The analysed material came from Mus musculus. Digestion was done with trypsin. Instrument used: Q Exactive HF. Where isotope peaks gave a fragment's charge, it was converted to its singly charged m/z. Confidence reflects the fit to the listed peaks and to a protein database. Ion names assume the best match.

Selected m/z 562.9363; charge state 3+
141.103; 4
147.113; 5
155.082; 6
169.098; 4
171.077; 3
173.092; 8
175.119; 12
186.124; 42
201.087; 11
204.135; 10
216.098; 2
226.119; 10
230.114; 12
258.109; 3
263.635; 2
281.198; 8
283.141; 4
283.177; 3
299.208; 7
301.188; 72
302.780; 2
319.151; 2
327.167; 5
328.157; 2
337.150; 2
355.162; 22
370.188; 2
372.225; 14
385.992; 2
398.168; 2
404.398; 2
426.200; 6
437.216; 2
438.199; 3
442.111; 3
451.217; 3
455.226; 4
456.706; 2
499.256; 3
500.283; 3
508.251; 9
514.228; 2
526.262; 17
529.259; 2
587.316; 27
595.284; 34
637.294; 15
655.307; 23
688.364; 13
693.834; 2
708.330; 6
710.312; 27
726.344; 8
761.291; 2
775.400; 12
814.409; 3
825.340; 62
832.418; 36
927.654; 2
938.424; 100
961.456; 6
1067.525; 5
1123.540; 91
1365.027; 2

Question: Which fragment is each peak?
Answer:
147.11,y1
204.14,y2
301.19,y3
372.23,y4
500.28,y5
587.32,y6
688.36,y7
775.40,y8
832.42,y9
961.46,y10
693.83,y15^2
230.11,b2
455.23,b5
526.26,b6
655.31,b7
726.34,b8
186.12,y2-H2O
283.18,y3-H2O
814.41,y9-H2O
283.14,b3-H2O
437.22,b5-H2O
438.20,b5-NH3
508.25,b6-H2O
637.29,b7-H2O
708.33,b8-H2O
226.12,internal-APG
258.11,internal-GAE
327.17,internal-TAPG
355.16,internal-PGAE
426.20,internal-PGAEA

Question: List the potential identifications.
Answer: QTAPGAEAEGSTSQAPGK
Estimated probability: 0.99
Other contenders: none